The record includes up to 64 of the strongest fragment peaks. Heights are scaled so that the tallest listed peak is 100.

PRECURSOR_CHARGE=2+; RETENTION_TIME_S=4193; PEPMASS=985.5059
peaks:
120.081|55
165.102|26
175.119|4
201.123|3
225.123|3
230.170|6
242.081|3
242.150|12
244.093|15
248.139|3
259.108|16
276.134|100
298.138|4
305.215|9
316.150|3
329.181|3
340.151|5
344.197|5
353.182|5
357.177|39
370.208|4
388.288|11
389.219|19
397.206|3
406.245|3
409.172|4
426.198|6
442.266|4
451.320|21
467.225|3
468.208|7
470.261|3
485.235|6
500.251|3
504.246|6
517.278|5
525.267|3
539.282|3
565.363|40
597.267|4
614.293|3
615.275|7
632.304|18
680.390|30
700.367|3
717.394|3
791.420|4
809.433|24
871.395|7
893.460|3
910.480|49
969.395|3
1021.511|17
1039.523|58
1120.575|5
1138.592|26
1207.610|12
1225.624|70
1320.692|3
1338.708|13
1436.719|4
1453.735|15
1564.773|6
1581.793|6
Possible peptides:
1. FQIQDISVETEDNK[TMTpro] [almost certain]
PTMs: a TMTpro tag on K14 | Molecular formula: C79[13C]7H137N19[15N]2O31 | Share of listed intensity explained: 85% | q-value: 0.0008 | Order not fixed by the main ion series: F1-Q2
Annotation:
mz,ion
451.32,y1
565.36,y2
680.39,y3
809.43,y4
910.48,y5
1039.52,y6
1138.59,y7
1225.62,y8
1338.71,y9
1453.74,y10
1581.79,y11
276.13,b2
389.22,b3
517.28,b4
632.30,b5
791.42,y4-H2O
893.46,y5-NH3
1021.51,y6-H2O
1120.58,y7-H2O
1207.61,y8-H2O
1320.69,y9-H2O
1436.72,y10-NH3
1564.77,y11-NH3
259.11,b2-NH3
500.25,b4-NH3
614.29,b5-H2O
615.28,b5-NH3
248.14,a2
201.12,internal IS
242.15,internal QI
244.09,internal QD
298.14,internal DIS-H2O
316.15,internal DIS
357.18,internal IQD
370.21,internal QIQ
470.26,internal IQDI
485.24,internal QIQD
120.08,immonium F
305.22,cleaved tag

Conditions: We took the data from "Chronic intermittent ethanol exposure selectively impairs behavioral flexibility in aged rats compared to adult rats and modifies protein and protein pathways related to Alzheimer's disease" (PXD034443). Taxonomy: Rattus norvegicus. Sample details: material: hippocampus; time: young adult (8 weeks old at start); tmt mix: ethanol gavage and water gavage rats; fraction: 11. The digest was prepared with trypsin. Analysis was carried out on Q Exactive HF.